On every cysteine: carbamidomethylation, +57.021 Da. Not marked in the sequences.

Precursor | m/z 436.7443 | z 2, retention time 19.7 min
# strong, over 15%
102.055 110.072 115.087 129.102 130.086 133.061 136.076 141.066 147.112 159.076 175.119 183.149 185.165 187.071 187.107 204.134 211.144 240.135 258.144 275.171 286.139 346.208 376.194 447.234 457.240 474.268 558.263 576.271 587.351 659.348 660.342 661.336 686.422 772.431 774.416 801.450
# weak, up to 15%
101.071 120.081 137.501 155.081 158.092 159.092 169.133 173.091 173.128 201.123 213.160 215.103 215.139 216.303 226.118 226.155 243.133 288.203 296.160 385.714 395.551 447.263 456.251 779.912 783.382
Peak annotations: {"y1 +K": 147.112, "y2 +G": 204.134, "y3 +A": 275.171, "y4 +A": 346.208, "y5 +Q": 474.268, "y6 +L": 587.351, "y7 +V": 686.422, "y8 +D": 801.450, "b2 +AD": 187.071, "b3 +V": 286.139, "y1-H2O": 129.102, "y1-NH3": 130.086, "y2-NH3": 187.107, "y5-NH3": 457.240, "a2": 159.076, "a3": 258.144, "imm(Q)": 101.071}
Rank 1: ADVLQAAGK (99%)
Elemental formula: C37H65N11O13
Explained intensity: 42%
Bonds covered: 8 of 8
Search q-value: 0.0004
Protein: Probable oxidoreductase (Rv3777, P72043)
Location: 42-50
Measured neutral mass: 871.474 Da

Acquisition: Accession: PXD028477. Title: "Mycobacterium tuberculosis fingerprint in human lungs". The study's record names Homo sapiens and Mycobacterium tuberculosis H37Rv. The sample: material: exhaled breath condensate; extract: total protein, trypsin digest. Proteins were subjected to digestion with trypsin. Data were collected on Q Exactive HF-X.